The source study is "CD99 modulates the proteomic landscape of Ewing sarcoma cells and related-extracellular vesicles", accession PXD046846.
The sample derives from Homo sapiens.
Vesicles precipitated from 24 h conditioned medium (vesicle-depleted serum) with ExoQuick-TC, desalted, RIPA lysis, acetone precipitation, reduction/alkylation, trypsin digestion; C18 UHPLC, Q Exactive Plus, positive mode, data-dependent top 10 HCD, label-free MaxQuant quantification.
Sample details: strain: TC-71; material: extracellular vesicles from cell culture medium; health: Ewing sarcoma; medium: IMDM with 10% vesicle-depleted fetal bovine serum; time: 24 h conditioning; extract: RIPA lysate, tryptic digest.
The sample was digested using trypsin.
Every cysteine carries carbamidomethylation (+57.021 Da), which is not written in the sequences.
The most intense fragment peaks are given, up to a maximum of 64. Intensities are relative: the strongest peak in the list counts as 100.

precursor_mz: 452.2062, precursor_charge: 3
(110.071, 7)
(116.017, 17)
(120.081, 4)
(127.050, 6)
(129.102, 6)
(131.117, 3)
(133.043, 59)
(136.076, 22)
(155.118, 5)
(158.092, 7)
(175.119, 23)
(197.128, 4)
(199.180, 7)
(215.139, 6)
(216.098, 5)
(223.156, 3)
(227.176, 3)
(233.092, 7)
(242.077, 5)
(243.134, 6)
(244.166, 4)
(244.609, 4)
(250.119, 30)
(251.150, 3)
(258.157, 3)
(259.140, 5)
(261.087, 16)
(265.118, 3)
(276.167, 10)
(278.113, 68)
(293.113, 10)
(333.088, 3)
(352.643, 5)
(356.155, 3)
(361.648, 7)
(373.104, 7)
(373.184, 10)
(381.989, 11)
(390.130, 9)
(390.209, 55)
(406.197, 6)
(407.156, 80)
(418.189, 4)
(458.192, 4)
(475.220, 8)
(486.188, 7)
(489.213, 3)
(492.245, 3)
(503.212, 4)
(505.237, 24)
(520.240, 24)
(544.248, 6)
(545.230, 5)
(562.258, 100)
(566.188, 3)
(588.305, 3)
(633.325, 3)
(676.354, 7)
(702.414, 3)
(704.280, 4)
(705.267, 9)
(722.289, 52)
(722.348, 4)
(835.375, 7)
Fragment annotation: 175.119 y1, 276.167 y2, 390.209 y3, 505.237 y4, 562.258 y5, 722.289 y6, 361.648 y6^2, 835.375 y7, 418.189 y7^2, 278.113 b2, 407.156 b3, 520.240 b4, 633.325 b5, 158.092 y1-17, 258.157 y2-18, 259.140 y2-17, 373.184 y3-17, 244.609 y4-17^2, 544.248 y5-18, 545.230 y5-17, 704.280 y6-18, 705.267 y6-17, 352.643 y6-18^2, 261.087 b2-17, 390.130 b3-17, 503.212 b4-17, 250.119 a2, 492.245 a4, 199.180 internal LL-28, 215.139 internal EL-28, 216.098 internal NT, 227.176 internal LL, 243.134 internal EL, 265.118 internal YE-28, 293.113 internal YE, 333.088 internal CGD, 406.197 internal YEL, 133.043 immonium C(cam), 136.076 immonium Y
Matches:
  NYELLCGDNTR, confident
Monoisotopic mass: 1353.5983 Da
Mass error: -1.1 ppm
Matched intensity: 84%
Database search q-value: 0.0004
From protein: Serotransferrin (TF, Q29443)
Protein positions: 245-255
Protein's organism: Bos taurus
Measured neutral mass: 1353.597 Da